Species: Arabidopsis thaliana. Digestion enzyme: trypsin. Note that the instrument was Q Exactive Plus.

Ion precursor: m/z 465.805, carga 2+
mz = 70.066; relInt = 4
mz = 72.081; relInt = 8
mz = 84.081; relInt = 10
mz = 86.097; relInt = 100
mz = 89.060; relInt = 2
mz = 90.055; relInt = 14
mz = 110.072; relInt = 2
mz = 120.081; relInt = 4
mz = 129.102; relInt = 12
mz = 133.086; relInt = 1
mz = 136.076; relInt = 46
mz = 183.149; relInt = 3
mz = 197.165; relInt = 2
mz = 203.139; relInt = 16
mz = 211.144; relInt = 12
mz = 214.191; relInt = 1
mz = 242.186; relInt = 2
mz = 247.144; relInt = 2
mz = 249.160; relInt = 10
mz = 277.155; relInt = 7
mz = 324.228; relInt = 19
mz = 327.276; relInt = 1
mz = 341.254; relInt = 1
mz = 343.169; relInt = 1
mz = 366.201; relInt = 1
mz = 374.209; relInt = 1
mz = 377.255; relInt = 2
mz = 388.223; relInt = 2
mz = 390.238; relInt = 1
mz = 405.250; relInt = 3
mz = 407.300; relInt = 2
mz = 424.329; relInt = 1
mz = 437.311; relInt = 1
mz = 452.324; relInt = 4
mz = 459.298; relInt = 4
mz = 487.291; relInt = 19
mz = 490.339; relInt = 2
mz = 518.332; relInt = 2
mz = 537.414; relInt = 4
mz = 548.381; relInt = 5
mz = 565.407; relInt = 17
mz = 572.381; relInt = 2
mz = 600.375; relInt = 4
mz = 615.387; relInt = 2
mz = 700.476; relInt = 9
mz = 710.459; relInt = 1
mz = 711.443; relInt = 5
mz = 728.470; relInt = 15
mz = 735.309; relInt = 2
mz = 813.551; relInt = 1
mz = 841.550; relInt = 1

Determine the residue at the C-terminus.
A, that is, alanine.

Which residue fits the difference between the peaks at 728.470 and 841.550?
Taking the difference yields 113.080, in agreement with leucine or isoleucine (L/I), residue mass 113.084.

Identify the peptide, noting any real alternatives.
KLPLIYLA
ID confidence: 98%
Could also be: none

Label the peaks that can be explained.
86.10: immonium L/I, 136.08: immonium Y, 324.23: int(LPL), 487.29: int(PLIY), 565.41: b5+, 203.14: y2+, 728.47: b6+, 90.06: y1+, 211.14: int(LP), 84.08: immonium K-NH3, 249.16: int(IY-CO), 700.48: a6+, 277.16: int(IY), 711.44: b6-NH3+, 548.38: b5-NH3+, 70.07: immonium P, 537.41: a5+, 452.32: b4+, 600.38: int(PLIYL), 183.15: int(LP-CO), 242.19: b2+, 437.31: int(LPLI), 390.24: int(LIY), 214.19: a2+, 424.33: a4+, 710.46: b6-H2O+, 366.20: y3+, 841.55: b7+

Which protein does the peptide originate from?
Acetyl-CoA carboxylase 1 (ACC1, Q38970), residues 1628 to 1635 (not unique: other genes encoding it, 8).

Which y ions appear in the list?
y1, y2 and y3.